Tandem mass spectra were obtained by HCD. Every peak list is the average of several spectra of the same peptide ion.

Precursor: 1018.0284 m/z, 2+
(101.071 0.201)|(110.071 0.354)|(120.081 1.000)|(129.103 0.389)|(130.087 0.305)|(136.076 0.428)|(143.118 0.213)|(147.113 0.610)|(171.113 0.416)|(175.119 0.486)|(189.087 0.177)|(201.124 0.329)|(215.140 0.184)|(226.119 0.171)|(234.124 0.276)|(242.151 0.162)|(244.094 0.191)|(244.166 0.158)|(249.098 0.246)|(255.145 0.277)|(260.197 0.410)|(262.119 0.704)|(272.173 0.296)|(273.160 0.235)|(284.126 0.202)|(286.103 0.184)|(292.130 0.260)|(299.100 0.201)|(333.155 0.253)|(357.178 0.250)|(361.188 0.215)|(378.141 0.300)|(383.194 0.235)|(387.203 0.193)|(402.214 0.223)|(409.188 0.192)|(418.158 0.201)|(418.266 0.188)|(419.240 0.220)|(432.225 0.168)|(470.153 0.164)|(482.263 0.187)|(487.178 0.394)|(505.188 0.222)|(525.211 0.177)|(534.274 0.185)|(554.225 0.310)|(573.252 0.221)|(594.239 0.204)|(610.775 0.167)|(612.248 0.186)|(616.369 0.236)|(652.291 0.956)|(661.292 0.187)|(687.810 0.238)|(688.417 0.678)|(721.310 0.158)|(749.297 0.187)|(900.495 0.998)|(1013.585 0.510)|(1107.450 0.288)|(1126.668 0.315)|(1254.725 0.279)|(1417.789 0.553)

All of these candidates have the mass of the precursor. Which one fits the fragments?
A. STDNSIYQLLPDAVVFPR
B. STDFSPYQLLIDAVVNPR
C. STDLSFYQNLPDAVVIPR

The answer is STDNSIYQLLPDAVVFPR, option A. Count of matched b and y ions: 12 for A, 3 for B and 3 for C.

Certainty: almost certain, 99%
Fragment assignments: 101.07: imm Q; 120.08: imm F; 136.08: imm Y; 175.12: y1; 189.09: b2; 255.15: y2-NH3; 272.17: y2; 284.13: internal PDA; 286.10: b3-H2O; 383.19: internal PDAV; 402.21: y3-NH3; 418.16: b4; 419.24: y3; 482.26: internal PDAVV; 487.18: b5-H2O; 505.19: b5; 688.42: y6; 900.50: y8; 1013.59: y9; 1126.67: y10; 1254.73: y11; 1417.79: y12